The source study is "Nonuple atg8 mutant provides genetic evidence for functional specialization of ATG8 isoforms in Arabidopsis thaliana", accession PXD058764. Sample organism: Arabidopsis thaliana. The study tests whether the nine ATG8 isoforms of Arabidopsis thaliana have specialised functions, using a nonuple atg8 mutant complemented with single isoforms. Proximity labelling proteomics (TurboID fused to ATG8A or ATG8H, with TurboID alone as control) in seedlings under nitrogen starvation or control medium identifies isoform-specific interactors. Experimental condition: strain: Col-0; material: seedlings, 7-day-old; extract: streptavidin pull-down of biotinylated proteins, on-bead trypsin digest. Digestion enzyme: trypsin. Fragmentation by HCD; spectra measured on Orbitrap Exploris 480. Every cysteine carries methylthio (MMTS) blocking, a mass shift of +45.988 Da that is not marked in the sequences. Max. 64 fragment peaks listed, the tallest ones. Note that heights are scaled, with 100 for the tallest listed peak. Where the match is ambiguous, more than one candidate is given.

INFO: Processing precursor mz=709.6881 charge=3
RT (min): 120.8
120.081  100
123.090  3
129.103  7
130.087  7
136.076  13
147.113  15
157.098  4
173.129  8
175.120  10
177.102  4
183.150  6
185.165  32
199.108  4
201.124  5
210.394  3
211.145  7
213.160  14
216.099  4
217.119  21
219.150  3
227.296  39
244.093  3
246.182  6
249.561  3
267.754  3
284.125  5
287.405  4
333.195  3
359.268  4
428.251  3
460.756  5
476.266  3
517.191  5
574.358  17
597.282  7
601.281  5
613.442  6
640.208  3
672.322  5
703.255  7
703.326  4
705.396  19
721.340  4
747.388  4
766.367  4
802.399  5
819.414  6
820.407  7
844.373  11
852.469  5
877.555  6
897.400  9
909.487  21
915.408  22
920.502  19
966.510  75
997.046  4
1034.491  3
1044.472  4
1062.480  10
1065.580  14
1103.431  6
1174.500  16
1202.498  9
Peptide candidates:
  LVDTN[Deamidated]GAGDAFVGGFMSQLVK	high
Calculated mass: 2126.0354 Da; Mass error: +3.3 ppm; Share of listed intensity explained: 60%; Bonds covered: 14 of 20; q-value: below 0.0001; Neutral mass: 2126.042 Da
Matched peaks: y1+ 147.113, y2+ 246.182, y3+ 359.268, y5+ 574.358, y6+ 705.396, y7+ 852.469, y8+ 909.487, y9+ 966.510, y10+ 1065.580, b2+ 213.160, b6+ 601.281, b7+ 672.322, b9+ 844.373, b10+ 915.408, b11+ 1062.480, y1-H2O+ 129.103, y1-NH3+ 130.087, b10-H2O+ 897.400, b11-H2O+ 1044.472, a2+ 185.165, internal VG 157.098, internal SQ 216.099, internal N[Deamidated]GA 244.093, internal SQLV 428.251, Imm-F 120.081